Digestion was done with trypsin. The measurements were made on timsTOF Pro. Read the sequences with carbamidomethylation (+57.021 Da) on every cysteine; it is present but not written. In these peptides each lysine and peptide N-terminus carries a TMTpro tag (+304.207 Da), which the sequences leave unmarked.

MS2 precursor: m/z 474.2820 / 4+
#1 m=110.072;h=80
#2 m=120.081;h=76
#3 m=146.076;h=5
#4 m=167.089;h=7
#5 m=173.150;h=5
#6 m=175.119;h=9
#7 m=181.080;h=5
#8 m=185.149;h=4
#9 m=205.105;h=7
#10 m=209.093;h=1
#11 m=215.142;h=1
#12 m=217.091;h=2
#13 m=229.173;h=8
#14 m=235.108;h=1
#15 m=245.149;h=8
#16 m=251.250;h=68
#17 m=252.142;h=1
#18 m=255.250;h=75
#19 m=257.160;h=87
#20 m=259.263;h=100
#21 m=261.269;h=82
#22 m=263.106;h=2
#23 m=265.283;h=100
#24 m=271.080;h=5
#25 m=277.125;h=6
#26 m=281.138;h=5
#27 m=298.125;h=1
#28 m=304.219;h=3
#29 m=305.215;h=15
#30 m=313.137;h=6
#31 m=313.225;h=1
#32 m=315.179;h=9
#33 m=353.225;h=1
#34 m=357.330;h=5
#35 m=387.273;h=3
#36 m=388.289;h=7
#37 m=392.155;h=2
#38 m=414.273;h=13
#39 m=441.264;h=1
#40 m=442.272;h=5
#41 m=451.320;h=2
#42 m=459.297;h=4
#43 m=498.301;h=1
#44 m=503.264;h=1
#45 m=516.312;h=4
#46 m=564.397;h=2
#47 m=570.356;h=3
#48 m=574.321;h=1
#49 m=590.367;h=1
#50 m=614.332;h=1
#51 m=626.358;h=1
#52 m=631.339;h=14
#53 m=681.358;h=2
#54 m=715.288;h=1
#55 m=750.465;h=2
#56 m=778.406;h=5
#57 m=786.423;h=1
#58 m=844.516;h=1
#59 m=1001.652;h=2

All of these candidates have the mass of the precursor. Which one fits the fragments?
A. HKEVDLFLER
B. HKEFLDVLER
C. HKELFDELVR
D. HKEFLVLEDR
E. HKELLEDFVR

C. Matches among the b and y ions: 2 for A, 4 for B, 6 for C, 3 for D and 3 for E.

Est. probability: 99%
Assignments:
- Imm-H, 110.072
- Imm-F, 120.081
- y1, 175.119
- y2-17, 257.160
- tag ion, 305.215
- y3, 387.273
- a1, 414.273
- b1, 442.272
- y4-18, 498.301
- y4, 516.312
- y5, 631.339
- y6, 778.406